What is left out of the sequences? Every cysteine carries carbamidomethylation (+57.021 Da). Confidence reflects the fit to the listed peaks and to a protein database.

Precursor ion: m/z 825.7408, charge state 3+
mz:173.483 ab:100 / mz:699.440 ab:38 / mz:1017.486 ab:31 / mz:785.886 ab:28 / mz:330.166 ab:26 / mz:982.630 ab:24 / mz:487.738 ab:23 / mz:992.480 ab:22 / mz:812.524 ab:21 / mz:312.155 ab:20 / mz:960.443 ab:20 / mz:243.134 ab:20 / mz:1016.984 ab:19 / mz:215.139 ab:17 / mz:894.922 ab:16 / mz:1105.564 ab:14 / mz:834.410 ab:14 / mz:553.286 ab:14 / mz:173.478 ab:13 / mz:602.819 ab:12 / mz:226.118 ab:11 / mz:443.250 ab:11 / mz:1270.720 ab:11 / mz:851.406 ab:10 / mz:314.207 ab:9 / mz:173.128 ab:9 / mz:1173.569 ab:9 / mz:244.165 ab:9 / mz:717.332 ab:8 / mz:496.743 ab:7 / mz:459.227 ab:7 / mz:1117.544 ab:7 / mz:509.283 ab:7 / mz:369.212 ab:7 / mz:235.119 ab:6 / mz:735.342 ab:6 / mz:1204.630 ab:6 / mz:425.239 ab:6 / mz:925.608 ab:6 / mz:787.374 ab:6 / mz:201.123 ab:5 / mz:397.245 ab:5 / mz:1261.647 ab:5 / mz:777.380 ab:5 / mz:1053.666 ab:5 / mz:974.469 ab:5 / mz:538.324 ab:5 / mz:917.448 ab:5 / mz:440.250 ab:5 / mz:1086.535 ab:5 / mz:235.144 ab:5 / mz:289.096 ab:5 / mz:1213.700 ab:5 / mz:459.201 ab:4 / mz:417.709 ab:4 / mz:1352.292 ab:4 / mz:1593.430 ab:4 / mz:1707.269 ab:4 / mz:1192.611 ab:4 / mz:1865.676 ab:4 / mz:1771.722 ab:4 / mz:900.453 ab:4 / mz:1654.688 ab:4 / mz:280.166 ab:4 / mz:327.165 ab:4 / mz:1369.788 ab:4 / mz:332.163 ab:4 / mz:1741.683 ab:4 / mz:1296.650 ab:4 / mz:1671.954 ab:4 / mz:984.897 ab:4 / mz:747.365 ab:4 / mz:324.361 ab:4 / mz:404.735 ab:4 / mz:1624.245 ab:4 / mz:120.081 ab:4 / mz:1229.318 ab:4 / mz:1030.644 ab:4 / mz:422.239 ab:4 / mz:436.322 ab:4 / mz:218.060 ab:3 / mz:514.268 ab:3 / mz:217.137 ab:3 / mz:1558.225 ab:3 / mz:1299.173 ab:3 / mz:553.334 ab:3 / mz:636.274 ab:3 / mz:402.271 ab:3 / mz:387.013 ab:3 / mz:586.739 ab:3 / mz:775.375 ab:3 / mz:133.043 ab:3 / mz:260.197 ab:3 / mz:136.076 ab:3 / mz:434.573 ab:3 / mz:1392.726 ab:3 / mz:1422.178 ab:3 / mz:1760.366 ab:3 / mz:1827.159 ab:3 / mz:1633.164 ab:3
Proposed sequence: IESILMSMPQTASWLYDHQPK
Match probability: 99%
Theoretical neutral mass: 2474.1974 Da | Precursor mass error: +1.3 ppm | Cleavages seen: 13 of 20 | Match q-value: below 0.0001 | Species: Chlamydomonas reinhardtii | Observed mass: 2474.201 Da | Order not fixed by the main ion series: I1-E2, P9-A12, Y16-D17, H18-Q19, P20-K21
Fragment ions:
136.076	imm. Y
215.139	a2
243.134	b2
244.165	y2
312.155	b3-H2O
314.207	int. SIL
327.165	int. PQT
330.166	b3
332.163	int. LMS
425.239	b4-H2O
443.250	b4
509.283	y4
538.324	b5-H2O
785.886	y13++
787.374	y6
851.406	y14++
894.922	y15++
900.453	y7
960.443	y16++
1016.984	y17++
1017.486	y17++ isotope
1086.535	y8
1173.569	y9
Probably mixed in: HPNAESVVTGIVGCAGLLPTVAAIK (3+), giving b2 235.119, y2 260.197, y4 402.271, b6 636.274, y7 699.440, b7 735.342, y8 812.524, b8 834.410, y9 925.608, y10 982.630, b10 992.480, y11 1053.666, b11 1105.564, b12 1204.630, y12 1213.700, b13 1261.647, y13 1270.720, y14 1369.788

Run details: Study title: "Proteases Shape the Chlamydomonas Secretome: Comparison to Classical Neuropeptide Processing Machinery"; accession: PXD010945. In terms of species, the sample is from Chlamydomonas reinhardtii. Sample details: material: soluble secretome of mating gametes; extract: SDS-PAGE gel slice, tryptic digest. The digestion used trypsin. Precursors were fragmented using HCD; instrument: Orbitrap Fusion.